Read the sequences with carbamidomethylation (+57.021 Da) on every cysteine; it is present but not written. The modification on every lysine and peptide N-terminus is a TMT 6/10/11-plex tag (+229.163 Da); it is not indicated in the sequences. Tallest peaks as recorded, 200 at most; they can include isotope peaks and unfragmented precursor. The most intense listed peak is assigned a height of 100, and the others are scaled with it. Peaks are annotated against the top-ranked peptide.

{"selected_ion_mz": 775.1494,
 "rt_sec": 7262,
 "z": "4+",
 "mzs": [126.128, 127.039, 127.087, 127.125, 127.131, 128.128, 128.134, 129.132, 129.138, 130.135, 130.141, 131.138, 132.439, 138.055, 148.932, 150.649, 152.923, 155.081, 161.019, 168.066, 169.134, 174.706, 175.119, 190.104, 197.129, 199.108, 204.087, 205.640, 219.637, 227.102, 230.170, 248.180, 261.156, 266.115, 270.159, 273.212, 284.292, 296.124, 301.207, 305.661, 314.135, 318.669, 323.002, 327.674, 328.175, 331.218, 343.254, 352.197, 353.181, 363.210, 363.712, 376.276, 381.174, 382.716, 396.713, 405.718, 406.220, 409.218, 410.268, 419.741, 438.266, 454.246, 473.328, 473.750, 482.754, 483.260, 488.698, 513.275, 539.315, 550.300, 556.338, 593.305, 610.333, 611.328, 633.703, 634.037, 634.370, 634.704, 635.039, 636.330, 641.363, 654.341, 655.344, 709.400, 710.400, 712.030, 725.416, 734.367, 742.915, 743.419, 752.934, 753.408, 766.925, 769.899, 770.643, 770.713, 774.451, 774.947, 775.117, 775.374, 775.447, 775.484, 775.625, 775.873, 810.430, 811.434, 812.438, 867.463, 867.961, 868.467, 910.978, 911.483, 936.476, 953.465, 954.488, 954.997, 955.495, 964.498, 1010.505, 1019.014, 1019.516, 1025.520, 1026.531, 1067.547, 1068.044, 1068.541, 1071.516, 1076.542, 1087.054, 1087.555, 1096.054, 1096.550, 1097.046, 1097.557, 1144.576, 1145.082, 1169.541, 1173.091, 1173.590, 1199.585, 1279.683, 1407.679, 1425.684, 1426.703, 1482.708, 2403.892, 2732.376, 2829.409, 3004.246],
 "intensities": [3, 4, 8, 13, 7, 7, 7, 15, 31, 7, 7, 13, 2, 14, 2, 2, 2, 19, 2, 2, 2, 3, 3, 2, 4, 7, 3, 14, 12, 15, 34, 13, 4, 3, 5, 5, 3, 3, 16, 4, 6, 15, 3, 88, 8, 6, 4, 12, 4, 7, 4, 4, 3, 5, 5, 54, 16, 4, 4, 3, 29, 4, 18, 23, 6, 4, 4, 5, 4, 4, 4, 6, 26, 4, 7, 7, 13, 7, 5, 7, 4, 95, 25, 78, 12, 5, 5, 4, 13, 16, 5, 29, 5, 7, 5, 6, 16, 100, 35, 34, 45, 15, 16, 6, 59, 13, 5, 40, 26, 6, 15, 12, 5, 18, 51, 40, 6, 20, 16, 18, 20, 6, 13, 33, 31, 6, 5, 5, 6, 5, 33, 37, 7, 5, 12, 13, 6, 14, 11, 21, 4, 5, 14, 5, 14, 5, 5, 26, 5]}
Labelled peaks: 175.119 y1, 513.275 y5, 610.333 y6, 709.400 y7, 953.465 y9, 1169.541 y11, 867.463 y16 2+, 910.978 y17 2+, 954.488 y18 2+, 1019.014 y19 2+, 1067.547 y20 2+, 712.030 y20 3+, 1096.054 y21 2+, 1144.576 y22 2+, 1173.091 y23 2+, 301.207 b1, 438.266 b2, 219.637 b2 2+, 539.315 b3, 270.159 b3 2+, 654.341 b4, 327.674 b4 2+, 753.408 b5, 810.430 b6, 405.718 b6 2+, 454.246 b7 2+, 964.498 b8, 482.754 b8 2+, 352.197 y3-NH3, 409.218 y4-NH3, 593.305 y6-NH3, 1407.679 y13-NH3, 1010.505 y19-NH3 2+, 1087.054 y21-H2O 2+, 261.156 b3-H2O 2+, 636.330 b4-H2O, 318.669 b4-H2O 2+, 396.713 b6-H2O 2+, 473.750 b8-H2O 2+, 273.212 a1, 410.268 a2, 725.416 a5, 770.643 prec-H2O 4+, 127.087 int(GP-CO), 155.081 int(GP), 169.134 int(PV-CO), 197.129 int(PV), 199.108 int(PE-CO), 227.102 int(PE), 296.124 int(PES-H2O), 314.135 int(PES), 381.174 int(PGPE), 230.170 intact tag, 126.128 reporter, 127.125 reporter, 127.131 reporter, 128.128 reporter, 128.134 reporter, 129.132 reporter, 129.138 reporter, 130.135 reporter, 130.141 reporter, 131.138 reporter, 328.175 b4 2+ isotope, 406.220 b6 2+ isotope, 483.260 b8 2+ isotope, 655.344 b4 isotope, 710.400 y7 isotope, 811.434 b6 isotope, 812.438 b6 2nd isotope, 867.961 y16 2+ isotope, 868.467 y16 2+ 2nd isotope, 911.483 y17 2+ isotope, 954.997 y18 2+ isotope, 955.495 y18 2+ 2nd isotope, 1019.516 y19 2+ isotope, 1068.044 y20 2+ isotope, 1068.541 y20 2+ 2nd isotope, 1087.555 y21-H2O 2+ isotope, 1096.550 y21 2+ isotope, 1097.046 y21 2+ 2nd isotope, 1097.557 y21 2+ 3rd isotope, 1145.082 y22 2+ isotope, 1173.590 y23 2+ isotope
Shortlist:
#1 AHTDVGPGPESSPVLVRTDEDVPSGPPR - 99%
Mods: only the fixed ones; Monoisotopic mass: 3096.5679 Da; Error: +0.2 ppm; From protein: Receptor-type tyrosine-protein phosphatase F (PTPRF, P10586)

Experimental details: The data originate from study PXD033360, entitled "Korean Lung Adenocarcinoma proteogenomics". The specimen is from Homo sapiens. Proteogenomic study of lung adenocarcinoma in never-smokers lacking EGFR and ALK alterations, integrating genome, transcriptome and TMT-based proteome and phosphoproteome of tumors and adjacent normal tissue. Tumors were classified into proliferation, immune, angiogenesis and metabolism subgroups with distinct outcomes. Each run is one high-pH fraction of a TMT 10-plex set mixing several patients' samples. The sample: material: lung tissue; clinical group: never-smoker lung adenocarcinoma without EGFR or ALK alteration; extract: tryptic peptides, high-pH reversed-phase fraction, global proteome; fraction: 13. enzyme=trypsin. Instrument used: Q Exactive. Fragmentation used: HCD.